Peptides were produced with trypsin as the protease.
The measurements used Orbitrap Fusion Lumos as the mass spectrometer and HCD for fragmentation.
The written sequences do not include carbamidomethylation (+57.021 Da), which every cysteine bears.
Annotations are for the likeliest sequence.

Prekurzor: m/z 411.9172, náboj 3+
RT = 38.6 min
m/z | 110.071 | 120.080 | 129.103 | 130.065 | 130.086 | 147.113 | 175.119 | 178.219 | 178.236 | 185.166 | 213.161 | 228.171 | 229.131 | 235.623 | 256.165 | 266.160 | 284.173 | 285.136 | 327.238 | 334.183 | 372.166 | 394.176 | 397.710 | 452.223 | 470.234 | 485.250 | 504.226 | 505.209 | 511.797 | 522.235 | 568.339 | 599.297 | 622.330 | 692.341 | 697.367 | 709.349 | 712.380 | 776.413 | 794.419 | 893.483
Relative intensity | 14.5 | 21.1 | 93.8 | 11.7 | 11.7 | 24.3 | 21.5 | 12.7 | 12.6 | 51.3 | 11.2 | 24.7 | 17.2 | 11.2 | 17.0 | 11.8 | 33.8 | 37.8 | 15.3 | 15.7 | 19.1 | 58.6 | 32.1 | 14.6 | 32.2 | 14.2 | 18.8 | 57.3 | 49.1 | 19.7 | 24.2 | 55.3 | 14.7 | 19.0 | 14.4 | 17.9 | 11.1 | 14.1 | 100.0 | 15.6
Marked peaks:
y1 +K	147.113
y2 +H	284.173
y4 +AD	470.234
y4++	235.623
y7 +GGL	697.367
y8 +P	794.419
y8++	397.710
y9 +V	893.483
b2 +LV	213.161
y1-H2O	129.103
y1-NH3	130.086
y2-H2O	266.160
y4-H2O	452.223
y6-H2O	622.330
y8-H2O	776.413
a2	185.166
internal VKV	327.238
H immonium	110.071
Ranked matches:
- LVKVPGGLADHK (prob. 99%)
Mods: none
Molecular formula: C56H96N16O15
Calculated monoisotopic mass: 1232.7241 Da
Backbone bonds with an ion: 7 of 11
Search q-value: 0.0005
Observed mass: 1232.730 Da
Residues the ladder does not order: L1-V2, G6-L8, A9-D10